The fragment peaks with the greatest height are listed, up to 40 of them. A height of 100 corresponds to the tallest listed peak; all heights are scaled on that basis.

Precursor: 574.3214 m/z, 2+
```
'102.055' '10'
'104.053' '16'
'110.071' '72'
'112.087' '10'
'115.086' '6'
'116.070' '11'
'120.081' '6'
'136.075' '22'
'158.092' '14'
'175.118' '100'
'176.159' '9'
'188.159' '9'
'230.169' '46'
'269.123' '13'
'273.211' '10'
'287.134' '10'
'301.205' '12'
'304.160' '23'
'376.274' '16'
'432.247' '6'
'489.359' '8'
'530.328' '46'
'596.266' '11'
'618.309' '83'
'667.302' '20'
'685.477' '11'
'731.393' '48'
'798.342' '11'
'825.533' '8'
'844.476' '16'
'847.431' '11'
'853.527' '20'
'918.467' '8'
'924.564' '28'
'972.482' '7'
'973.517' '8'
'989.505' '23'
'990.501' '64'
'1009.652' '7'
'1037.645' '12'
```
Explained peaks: imm(E) = 102.055; imm(M) = 104.053; imm(R-NH3) = 112.087; y1-NH3 = 158.092; y1 = 175.118; intact tag = 230.169; a1 = 273.211; y2-NH3 = 287.134; b1 = 301.205; y2 = 304.160; b2 = 432.247; y4 = 530.328; b4 = 618.309; b5 = 731.393; b6 = 844.476; y7 = 847.431; b7 = 973.517
Possible sequences:
1. (tmt)-AMADLIER: 99%
Modifications: a TMT 6/10/11-plex tag on the N-terminus
Elemental formula: C46[13C]4H87N12[15N]O15S
Calculated monoisotopic mass: 1146.6270 Da
Error: +1.1 ppm
Bond coverage: 6 of 7

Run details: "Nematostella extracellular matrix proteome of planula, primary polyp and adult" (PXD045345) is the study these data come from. Derived from Nematostella vectensis. Proteins were proteolysed with trypsin. The instrument in this experiment was Q Exactive.